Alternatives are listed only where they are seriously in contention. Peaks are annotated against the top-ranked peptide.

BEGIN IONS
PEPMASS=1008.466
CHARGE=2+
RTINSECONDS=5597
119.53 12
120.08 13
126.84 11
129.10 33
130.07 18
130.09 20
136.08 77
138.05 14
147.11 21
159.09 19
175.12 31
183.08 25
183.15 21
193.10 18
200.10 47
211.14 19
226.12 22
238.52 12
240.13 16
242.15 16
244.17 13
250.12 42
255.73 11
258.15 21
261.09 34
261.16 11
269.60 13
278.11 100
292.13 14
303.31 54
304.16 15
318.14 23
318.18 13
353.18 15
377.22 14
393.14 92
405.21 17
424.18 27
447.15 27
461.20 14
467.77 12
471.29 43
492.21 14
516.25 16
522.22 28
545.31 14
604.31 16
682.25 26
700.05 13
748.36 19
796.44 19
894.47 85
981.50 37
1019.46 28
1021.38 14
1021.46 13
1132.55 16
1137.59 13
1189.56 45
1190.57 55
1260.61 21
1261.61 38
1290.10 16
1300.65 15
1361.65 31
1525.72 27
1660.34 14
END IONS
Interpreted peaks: immonium Y (136.08), y1 (175.12), internal GLS-H2O (240.13), internal AGL (242.15), a2 (250.12), internal GLS (258.15), b2-NH3 (261.09), b2 (278.11), y2 (304.16), b3 (393.14), b4 (492.21), y4 (545.31), y8 (1019.46), y9 (1132.55), y10 (1189.56), y10 iso1 (1190.57), y11 (1260.61), y12 (1361.65)
Candidate: NYDVYTAGLSEEEQLER, 99%
Modifications: none
Calculated mass: 2014.9120 Da
Share of listed intensity explained: 39%
Bond coverage: 11 of 16
From protein: Rhomboid-related protein 4 (Rhbdd1, Q8BHC7)
Protein positions: 260-276

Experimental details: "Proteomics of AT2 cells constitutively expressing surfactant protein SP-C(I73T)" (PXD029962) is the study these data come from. Species: Mus musculus. Sample conditions: strain: C57BL/6J; material: isolated lung alveolar type 2 cells; genotype: Sftpc I73T knock-in (I73T/CreERT). Enzyme used for proteolysis: trypsin. Acquisition: HCD on Q Exactive HF.